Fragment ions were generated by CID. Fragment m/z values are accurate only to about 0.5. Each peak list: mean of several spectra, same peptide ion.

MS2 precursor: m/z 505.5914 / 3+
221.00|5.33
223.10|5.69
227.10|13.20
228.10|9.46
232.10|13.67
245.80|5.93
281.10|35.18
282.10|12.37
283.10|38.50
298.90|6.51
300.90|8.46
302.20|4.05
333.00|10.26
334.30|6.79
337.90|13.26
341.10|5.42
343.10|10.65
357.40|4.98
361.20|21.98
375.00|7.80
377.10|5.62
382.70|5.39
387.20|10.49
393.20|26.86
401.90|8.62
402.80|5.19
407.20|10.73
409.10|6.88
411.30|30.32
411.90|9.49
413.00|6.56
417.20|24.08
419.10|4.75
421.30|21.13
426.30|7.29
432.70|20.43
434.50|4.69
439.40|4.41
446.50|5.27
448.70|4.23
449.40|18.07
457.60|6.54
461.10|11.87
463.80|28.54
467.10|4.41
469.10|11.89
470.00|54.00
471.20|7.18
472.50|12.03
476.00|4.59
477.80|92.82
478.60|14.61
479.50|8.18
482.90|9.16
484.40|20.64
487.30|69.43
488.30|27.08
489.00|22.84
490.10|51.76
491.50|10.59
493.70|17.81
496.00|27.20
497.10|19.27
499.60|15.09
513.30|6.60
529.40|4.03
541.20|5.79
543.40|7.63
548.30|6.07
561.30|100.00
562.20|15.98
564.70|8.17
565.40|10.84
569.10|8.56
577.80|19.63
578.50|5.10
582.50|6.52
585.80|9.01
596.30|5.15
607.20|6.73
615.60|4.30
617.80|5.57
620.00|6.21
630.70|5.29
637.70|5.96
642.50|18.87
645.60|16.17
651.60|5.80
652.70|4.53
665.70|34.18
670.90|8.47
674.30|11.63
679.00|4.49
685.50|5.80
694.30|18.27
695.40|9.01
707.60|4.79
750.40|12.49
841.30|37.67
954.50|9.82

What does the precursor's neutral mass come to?
1513.752 Da; that is (m/z − 1.00728) times 3.

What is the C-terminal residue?
The residue is arginine (R).

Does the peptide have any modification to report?
No, there is none to report.

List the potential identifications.
THGGVLEFIAEEGR [99%]

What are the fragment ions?
- y2+, 232.10
- y5++, 281.10
- b6++, 283.10
- y3-H2O+, 343.10
- y3+, 361.20
- y7++, 411.30
- b8++, 421.30
- b9++, 477.80
- y4+, 490.10
- precursor-H2O+++, 499.60
- b10++, 513.30
- y5+, 561.30
- y5+ 13C, 562.20
- b6+, 565.40
- b11++, 577.80
- b12++, 642.50
- b13++, 670.90
- y6+, 674.30
- b7+, 694.30
- b7+ 13C, 695.40
- b8+, 841.30
- b9+, 954.50